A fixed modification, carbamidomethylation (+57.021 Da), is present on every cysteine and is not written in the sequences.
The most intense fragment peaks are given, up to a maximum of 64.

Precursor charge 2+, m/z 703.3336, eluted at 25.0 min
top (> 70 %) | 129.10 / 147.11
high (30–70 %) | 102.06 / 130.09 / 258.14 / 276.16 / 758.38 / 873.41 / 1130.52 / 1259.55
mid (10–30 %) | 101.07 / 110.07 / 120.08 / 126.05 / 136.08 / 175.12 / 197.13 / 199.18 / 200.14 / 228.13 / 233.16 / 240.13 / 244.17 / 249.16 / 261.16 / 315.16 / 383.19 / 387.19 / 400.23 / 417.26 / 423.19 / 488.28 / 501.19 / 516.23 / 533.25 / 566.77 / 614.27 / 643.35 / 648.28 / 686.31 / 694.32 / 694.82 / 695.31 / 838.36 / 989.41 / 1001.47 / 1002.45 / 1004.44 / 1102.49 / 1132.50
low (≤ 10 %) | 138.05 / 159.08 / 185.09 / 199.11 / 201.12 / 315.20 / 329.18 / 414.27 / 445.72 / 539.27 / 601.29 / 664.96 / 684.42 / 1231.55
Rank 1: FIRPEDDQEEK
Conf.: 0.99
Calculated monoisotopic mass: 1404.6521 Da | Intensity explained: 61% | Cleavages seen: 8 of 10 | From protein: Delta giardin (GL50803_0086676, A0A644FAT1) | Organism: Giardia intestinalis | Precursor neutral mass: 1404.653 Da | Order not fixed by the main ion series: F1-I2, P4-E5
Fragment assignments: immonium Q 101.07, immonium E 102.06, immonium F 120.08, y1-H2O 129.10, y1-NH3 130.09, y1 147.11, a2 233.16, y2-H2O 258.14, b2 261.16, y2 276.16, y3-H2O 387.19, b3-NH3 400.23, b3 417.26, y4-NH3 516.23, y4 533.25, b5 643.35, y5 648.28, prec-H2O++ 694.32, prec-NH3++ 694.82, b6 758.38, b7 873.41, y8 989.41, b8 1001.47, b9 1130.52, b10 1259.55

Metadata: The biological material was derived from Giardia lamblia ATCC 50803. Sample conditions: material: trophozoite cells; medium: TYI-S-33; strain: WB-C6; genotype: parental, metronidazole sensitive. Peptides were produced with trypsin as the protease. Instrument: Q Exactive Plus, HCD.